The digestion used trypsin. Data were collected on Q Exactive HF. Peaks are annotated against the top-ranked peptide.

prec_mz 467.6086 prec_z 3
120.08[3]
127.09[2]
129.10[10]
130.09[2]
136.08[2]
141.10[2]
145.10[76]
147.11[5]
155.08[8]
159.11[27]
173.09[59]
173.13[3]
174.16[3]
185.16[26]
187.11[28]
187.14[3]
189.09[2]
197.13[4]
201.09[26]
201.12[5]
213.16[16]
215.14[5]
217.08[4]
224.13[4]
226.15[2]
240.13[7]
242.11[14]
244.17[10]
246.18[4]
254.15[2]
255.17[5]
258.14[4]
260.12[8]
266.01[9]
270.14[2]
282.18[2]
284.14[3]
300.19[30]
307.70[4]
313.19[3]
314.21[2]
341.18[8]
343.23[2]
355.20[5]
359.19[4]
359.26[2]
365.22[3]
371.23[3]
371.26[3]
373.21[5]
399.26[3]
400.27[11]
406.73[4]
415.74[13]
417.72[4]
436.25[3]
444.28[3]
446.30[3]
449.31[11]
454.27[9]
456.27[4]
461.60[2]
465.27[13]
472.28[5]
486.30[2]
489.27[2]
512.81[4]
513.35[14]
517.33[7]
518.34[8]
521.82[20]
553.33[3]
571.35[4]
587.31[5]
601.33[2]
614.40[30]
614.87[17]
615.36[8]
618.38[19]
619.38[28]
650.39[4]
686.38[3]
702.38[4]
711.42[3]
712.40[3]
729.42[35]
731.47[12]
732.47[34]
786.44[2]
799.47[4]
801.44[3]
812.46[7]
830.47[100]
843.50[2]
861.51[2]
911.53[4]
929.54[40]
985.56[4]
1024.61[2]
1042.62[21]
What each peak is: y1 +K 147.11 | y2 +P 244.17 | y3 +R 400.27 | y4 +I 513.35 | y5 +T 614.40 | y5²⁺ 307.70 | y6 +D 729.42 | y6²⁺ 365.22 | y7 +T 830.47 | y7²⁺ 415.74 | y8 +V 929.54 | y8²⁺ 465.27 | y9 +L 1042.62 | y9²⁺ 521.82 | y11²⁺ +SV 614.87 | y12²⁺ +A 650.39 | b2 +TA 173.09 | b3 +S 260.12 | b4 +V 359.19 | b5 +L 472.28 | b6 +V 571.35 | y1-H2O 129.10 | y1-NH3 130.09 | y2-H2O 226.15 | y6-H2O 711.42 | y6-NH3 712.40 | y7-H2O 812.46 | y7-H2O²⁺ 406.73 | y8-H2O 911.53 | y8-H2O²⁺ 456.27 | y9-H2O 1024.61 | y9-H2O²⁺ 512.81 | b2-H2O 155.08 | b3-H2O 242.11 | b4-H2O 341.18 | b5-H2O 454.27 | b6-H2O 553.33 | a2 145.10 | a5 444.28 | precursor-H2O³⁺ 461.60 | int(SV-CO) 159.11 | int(VT-CO) 173.13 | int(VL-CO) 185.16 | int(SV) 187.11 | int(TI-CO) 187.14 | int(TD-CO) 189.09 | int(TI-H2O) 197.13 | int(VT) 201.12 | int(VL) 213.16 | int(TI) 215.14 | int(TD) 217.08 | int(ASV-H2O) 240.13 | int(ASV) 258.14 | int(SVL-H2O) 282.18 | int(SVL) 300.19 | int(LVT) 314.21 | int(ASVL) 371.23 | int(SVLV) 399.26
Candidate sequences: {"TASVLVTDTIRPK": 0.99}
Molecular formula: C61H109N17O20
Mass error: +0.4 ppm
Share of listed intensity explained: 74%
Neutral mass: 1399.804 Da
Residues the ladder does not order: none
Probably co-isolated: AEITASLVK (2+), giving b2 201.09 | y2 246.18 | y3 359.26 | y4 446.30 | y5 517.33 | y6 618.38 | y7 731.47